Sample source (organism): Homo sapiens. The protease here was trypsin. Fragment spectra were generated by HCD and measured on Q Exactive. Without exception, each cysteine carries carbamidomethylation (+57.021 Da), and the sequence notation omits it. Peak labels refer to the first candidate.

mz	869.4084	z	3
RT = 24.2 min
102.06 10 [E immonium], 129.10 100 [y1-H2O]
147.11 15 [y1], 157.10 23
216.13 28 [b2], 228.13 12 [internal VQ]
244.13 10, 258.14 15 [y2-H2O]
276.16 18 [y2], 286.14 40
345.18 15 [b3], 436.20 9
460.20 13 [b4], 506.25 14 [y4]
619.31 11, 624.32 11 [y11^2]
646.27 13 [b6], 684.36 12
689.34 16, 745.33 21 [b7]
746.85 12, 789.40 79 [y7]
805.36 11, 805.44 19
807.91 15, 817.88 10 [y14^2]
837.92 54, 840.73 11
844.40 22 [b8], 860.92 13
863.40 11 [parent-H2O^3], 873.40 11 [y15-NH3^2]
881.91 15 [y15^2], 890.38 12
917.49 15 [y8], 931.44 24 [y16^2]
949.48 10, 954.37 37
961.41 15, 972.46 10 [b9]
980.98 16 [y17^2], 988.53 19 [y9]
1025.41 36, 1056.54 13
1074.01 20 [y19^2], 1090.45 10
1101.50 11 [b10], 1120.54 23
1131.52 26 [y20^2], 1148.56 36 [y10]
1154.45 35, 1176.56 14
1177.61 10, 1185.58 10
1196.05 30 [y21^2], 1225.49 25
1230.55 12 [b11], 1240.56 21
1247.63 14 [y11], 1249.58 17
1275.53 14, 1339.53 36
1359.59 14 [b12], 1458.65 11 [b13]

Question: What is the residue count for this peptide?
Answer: The peptide has 23 residues.

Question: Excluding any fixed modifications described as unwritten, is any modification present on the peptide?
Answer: Modifications to report: none.

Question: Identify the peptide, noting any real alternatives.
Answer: SKEDGEVVQEEEVCAKPSVTEEK [99%]
Apparently also in the isolation window: GVEINAEAGNM[+15.9949]EATCR, charge 2, m/z 869.38; its peaks: b2 157.10, b3 286.14, y3 436.20, y8 954.37, y9 1025.41, y10 1154.45, y11 1225.49, y12 1339.53